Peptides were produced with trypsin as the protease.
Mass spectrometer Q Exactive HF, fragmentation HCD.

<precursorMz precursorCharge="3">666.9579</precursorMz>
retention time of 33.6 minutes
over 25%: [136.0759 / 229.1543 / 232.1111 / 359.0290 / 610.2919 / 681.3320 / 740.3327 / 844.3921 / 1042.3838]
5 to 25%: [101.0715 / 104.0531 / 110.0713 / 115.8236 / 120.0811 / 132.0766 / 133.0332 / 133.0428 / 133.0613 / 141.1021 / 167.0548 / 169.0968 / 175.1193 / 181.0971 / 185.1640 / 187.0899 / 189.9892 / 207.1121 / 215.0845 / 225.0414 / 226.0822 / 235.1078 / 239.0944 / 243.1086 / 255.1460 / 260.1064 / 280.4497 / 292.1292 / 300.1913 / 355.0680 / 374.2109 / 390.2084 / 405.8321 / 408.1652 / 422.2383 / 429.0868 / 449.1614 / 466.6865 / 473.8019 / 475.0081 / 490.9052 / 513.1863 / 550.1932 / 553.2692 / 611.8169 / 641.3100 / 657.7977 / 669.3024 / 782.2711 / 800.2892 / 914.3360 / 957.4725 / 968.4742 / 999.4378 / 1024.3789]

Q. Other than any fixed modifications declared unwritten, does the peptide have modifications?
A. No, there is none to report.

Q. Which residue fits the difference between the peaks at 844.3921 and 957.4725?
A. That is a gap of 113.0804, so it matches leucine or isoleucine (L/I) (residue mass 113.0841).

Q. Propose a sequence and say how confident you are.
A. EDHADTMNQIYAGYASGR
Est. probability: 0.99
Close rivals: none close

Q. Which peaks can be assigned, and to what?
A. y1 +R (175.1193), y4 +ASG (390.2084), y5 +Y (553.2692), y6 +G (610.2919), y7 +A (681.3320), y8 +Y (844.3921), y9 +I (957.4725), b7 (800.2892), b8 +N (914.3360), b9 +Q (1042.3838), b5-H2O (550.1932), b7-H2O (782.2711), b8-NH3²⁺ (449.1614), b9-H2O (1024.3789), b9-NH3²⁺ (513.1863), internal YAG (292.1292), Imm-Q (101.0715), Imm-M (104.0531), Imm-H (110.0713), Imm-Y (136.0759)

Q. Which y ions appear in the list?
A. y1, y4, y5, y6, y7, y8 and y9.

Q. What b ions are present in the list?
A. b7, b8 and b9.

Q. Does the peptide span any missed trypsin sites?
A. Count: 0.